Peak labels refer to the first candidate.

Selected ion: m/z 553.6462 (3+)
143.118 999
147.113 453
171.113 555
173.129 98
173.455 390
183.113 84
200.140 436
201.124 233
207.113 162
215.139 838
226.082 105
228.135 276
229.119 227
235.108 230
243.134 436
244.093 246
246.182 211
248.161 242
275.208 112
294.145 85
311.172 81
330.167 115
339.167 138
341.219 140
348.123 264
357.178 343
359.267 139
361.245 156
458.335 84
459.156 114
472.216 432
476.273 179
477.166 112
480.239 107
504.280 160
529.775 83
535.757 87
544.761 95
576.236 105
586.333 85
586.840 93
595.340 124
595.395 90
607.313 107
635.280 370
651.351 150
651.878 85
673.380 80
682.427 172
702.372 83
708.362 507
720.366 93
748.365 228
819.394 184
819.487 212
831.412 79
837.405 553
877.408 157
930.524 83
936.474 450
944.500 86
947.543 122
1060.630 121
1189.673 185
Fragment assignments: 147.113: y1 | 246.182: y2 | 359.267: y3 | 458.335: y4 | 595.395: y5 | 682.427: y6 | 819.487: y7 | 947.543: y8 | 1060.630: y9 | 1189.673: y10 | 595.340: y10 2+ | 651.878: y11 2+ | 243.134: b2 | 357.178: b3 | 930.524: y8-NH3 | 586.333: y10-H2O 2+ | 339.167: b3-H2O | 215.139: a2 | 586.840: y10-H2O 2+ iso1
Possible sequences:
1) IENIEIQHSHVLVK: confident, 99%
Modified residues: none
Precursor error: +1.0 ppm
Backbone bonds with an ion: 12 of 13
Protein match: DAK2 domain fusion protein YloV (degV, D5REZ9)
Protein positions: 304-317
Observed mass: 1657.917 Da
Order taken from the database: I1-E2
Likely also present: AREDYLEQFGGDKK (3+), giving 275.208: y2 | 472.216: b4 | 504.280: y5 | 635.280: b5 | 651.351: y6 | 748.365: b6 | 877.408: b7

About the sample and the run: Origin (species): Fusobacterium nucleatum subsp. nucleatum ATCC 23726. The sample: strain: ATCC 23726; material: cells; genome: NZ_CP028109.1. Proteins were cut into peptides with trypsin. Instrument: Orbitrap Fusion, HCD.